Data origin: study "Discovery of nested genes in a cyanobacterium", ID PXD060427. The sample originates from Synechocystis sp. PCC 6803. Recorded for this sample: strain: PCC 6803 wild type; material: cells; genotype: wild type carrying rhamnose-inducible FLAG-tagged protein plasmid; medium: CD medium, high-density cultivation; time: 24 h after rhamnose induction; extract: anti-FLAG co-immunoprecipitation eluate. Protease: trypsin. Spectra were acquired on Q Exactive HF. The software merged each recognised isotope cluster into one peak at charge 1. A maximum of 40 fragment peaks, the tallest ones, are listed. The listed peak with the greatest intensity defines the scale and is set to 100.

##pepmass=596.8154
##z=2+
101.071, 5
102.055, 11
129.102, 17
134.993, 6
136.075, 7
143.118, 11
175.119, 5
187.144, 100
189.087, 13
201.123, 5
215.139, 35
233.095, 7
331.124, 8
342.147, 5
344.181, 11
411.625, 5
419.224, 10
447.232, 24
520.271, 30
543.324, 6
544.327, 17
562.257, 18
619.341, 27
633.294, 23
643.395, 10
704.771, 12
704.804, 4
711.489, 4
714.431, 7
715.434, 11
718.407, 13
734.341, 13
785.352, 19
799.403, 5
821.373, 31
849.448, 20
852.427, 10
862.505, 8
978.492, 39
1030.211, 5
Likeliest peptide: TLEMVVTGTNK, probability 99%
Modified residues: none
Explained intensity: 52%
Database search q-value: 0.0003
Measured neutral mass: 1191.616 Da
Stretches of unproven order: T1-L2, G8-K11
Labelled peaks: 102.06 [immonium E], 129.10 [y(1)-H2O], 187.14 [a(2)], 201.12 [internal-VT], 215.14 [b(2)], 344.18 [b(3)], 419.22 [y(4)], 520.27 [y(5)], 619.34 [y(6)], 718.41 [y(7)], 849.45 [y(8)], 978.49 [y(9)]